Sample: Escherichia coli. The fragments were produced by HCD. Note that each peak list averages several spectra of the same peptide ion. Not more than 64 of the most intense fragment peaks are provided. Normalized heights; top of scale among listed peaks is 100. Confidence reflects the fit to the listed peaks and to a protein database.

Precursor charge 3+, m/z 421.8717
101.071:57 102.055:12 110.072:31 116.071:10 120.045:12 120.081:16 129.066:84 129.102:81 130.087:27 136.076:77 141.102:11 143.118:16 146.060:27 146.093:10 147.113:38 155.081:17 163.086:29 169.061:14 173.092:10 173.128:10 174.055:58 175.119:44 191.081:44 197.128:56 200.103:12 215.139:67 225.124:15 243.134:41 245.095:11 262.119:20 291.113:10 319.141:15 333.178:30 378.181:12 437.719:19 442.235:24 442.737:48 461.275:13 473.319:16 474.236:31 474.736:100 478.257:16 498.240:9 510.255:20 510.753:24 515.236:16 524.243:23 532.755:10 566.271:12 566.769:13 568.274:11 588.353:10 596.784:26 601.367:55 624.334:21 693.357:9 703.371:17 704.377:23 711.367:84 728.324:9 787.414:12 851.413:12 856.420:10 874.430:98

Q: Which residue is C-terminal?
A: K, lysine.

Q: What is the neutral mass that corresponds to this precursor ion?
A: The calculation (m/z − 1.00728) × 3 returns 1262.593 Da.

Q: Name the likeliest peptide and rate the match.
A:
1. AGAW(kyn)YSYKGEK (high)

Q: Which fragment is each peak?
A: 101.071 = a2 | 102.055 = imm. E | 129.066 = b2 | 129.102 = y1-H2O | 130.087 = y1-NH3 | 136.076 = imm. Y | 147.113 = y1 | 200.103 = b3 | 319.141 = int(GAW(kyn)) | 333.178 = y3 | 437.719 = y7++ | 461.275 = y4 | 524.243 = y8-NH3++ | 532.755 = y8++ | 568.274 = y9++ | 596.784 = y10++ | 624.334 = y5 | 693.357 = y6-H2O | 711.367 = y6 | 856.420 = y7-H2O | 874.430 = y7

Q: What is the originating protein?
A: Protein RecA (recA, P0A7G6), residues 288 to 298.

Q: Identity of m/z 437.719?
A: Ion y7++ is the peak at m/z 437.719: the last 7 residues (YSYKGEK), charge 2+.

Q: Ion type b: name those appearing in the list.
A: b2 and b3.

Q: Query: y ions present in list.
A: y1, y3, y4, y5, y6, y7, y8, y9 and y10.